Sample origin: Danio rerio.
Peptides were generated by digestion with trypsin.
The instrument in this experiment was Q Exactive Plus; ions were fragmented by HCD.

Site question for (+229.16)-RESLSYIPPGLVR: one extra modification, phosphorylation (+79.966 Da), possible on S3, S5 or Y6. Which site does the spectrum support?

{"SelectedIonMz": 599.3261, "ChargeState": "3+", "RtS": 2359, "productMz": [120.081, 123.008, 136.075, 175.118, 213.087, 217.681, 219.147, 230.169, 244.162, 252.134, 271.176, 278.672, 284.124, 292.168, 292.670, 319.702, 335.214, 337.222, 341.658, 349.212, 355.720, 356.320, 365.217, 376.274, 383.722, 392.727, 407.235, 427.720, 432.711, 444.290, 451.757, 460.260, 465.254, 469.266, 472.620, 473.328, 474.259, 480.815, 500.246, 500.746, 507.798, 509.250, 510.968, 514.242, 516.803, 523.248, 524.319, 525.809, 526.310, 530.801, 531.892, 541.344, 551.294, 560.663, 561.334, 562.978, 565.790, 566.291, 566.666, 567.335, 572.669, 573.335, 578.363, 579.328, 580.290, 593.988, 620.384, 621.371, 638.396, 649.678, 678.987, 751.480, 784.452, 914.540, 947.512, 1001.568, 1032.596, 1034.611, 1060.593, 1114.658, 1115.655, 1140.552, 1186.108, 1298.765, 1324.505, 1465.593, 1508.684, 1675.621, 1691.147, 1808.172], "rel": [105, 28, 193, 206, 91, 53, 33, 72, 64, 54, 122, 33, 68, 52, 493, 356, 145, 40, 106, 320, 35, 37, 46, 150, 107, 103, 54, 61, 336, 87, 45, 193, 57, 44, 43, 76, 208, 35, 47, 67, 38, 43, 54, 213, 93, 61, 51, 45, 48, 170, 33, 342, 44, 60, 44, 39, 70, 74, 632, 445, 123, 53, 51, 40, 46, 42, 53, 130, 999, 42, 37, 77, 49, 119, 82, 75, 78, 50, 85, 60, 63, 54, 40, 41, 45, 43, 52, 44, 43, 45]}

(+229.16)-RES(+79.97)LSYIPPGLVR, with S3 as the site. The site that agrees with b3 2+ at 341.658, y9 at 1001.568 and y10 at 1114.658 is S3 and not S5. S3 fits b3 2+ at 341.658, y8 at 914.540 and y9 at 1001.568; the alternative, Y6, fails to.

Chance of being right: 99%
Fragment assignments: 175.118 [y1]; 444.290 [y4]; 541.344 [y5]; 271.176 [y5 2+]; 638.396 [y6]; 319.702 [y6 2+]; 751.480 [y7]; 914.540 [y8]; 1001.568 [y9]; 1114.658 [y10]; 341.658 [b3 2+]; 523.248 [b6 2+]; 524.319 [y5-NH3]; 621.371 [y6-NH3]; 292.670 [b3-H3PO4 2+]; 349.212 [b4-H3PO4 2+]; 784.452 [b5-H3PO4]; 392.727 [b5-H3PO4 2+]; 432.711 [b5-H2O 2+]; 947.512 [b6-H3PO4]; 474.259 [b6-H3PO4 2+]; 514.242 [b6-H2O 2+]; 1060.593 [b7-H3PO4]; 1140.552 [b7-H2O]; 530.801 [b7-H3PO4 2+]; 579.328 [b8-H3PO4 2+]; 566.666 [precursor-H3PO4 3+]; 252.134 [internal PPG]; 365.217 [internal IPPG]; 136.075 [immonium Y]; 230.169 [cleaved tag]; 1115.655 [y10 M+1]